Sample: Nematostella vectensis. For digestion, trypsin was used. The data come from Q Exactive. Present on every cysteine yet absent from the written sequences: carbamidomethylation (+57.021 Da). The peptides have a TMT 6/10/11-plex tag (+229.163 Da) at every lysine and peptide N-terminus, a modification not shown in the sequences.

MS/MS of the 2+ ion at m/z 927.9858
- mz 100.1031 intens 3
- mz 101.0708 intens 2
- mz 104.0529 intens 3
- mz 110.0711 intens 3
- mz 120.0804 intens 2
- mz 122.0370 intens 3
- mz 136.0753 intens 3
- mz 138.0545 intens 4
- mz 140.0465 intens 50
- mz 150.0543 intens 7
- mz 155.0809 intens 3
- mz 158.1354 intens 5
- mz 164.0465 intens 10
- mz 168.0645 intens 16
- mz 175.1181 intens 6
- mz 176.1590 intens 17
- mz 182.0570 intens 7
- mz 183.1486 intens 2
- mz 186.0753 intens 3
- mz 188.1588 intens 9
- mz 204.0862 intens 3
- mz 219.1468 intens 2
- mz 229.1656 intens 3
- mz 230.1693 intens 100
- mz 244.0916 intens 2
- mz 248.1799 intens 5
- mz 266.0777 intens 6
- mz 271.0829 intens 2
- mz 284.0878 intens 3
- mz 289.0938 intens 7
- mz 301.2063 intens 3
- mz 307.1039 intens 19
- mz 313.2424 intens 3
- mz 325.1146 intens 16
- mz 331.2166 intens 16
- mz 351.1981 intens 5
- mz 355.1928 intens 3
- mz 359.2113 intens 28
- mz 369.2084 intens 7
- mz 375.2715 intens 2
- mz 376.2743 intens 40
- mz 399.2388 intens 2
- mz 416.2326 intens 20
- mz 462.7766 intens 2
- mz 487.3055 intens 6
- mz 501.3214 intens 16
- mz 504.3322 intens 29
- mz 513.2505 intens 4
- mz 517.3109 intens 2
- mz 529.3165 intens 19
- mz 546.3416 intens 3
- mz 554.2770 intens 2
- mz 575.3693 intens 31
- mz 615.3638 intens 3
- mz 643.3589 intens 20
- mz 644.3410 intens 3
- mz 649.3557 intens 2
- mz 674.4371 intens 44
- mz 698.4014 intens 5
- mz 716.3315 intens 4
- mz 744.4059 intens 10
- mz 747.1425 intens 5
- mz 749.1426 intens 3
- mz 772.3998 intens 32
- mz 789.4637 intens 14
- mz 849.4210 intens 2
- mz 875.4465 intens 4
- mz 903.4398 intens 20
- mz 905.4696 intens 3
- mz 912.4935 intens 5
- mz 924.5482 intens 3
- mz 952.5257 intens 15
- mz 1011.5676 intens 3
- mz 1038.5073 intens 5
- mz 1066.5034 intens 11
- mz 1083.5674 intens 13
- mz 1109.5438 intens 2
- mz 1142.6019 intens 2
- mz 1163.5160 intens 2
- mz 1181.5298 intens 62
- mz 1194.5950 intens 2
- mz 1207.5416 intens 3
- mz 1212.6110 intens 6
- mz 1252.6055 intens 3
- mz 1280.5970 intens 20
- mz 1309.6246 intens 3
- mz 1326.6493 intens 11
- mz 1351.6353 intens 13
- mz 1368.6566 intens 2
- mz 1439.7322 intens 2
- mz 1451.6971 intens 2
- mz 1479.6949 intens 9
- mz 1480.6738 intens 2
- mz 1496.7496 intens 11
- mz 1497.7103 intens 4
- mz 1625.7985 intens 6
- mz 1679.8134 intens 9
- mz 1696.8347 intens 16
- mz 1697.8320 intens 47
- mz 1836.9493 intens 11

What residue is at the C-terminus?
That is lysine (K).

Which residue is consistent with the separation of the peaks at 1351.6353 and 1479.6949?
Gap 128.0596: glutamine (Q), residue mass 128.0586.

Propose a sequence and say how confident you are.
#1 EGLNEMYDVAQK - secure

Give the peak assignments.
376.27 = y1 | 504.33 = y2 | 575.37 = y3 | 674.44 = y4 | 789.46 = y5 | 952.53 = y6 | 1083.57 = y7 | 1212.61 = y8 | 1326.65 = y9 | 1439.73 = y10 | 1496.75 = y11 | 359.21 = b1 | 416.23 = b2 | 529.32 = b3 | 643.36 = b4 | 772.40 = b5 | 903.44 = b6 | 1066.50 = b7 | 1181.53 = b8 | 1280.60 = b9 | 1351.64 = b10 | 1479.69 = b11 | 487.31 = y2-17 | 1194.60 = y8-18 | 1309.62 = y9-17 | 1163.52 = b8-18 | 331.22 = a1 | 501.32 = a3 | 615.36 = a4 | 744.41 = a5 | 875.45 = a6 | 1038.51 = a7 | 1252.61 = a9 | 1451.70 = a11 | 244.09 = int. NE | 101.07 = imm. Q | 104.05 = imm. M | 136.08 = imm. Y | 230.17 = whole tag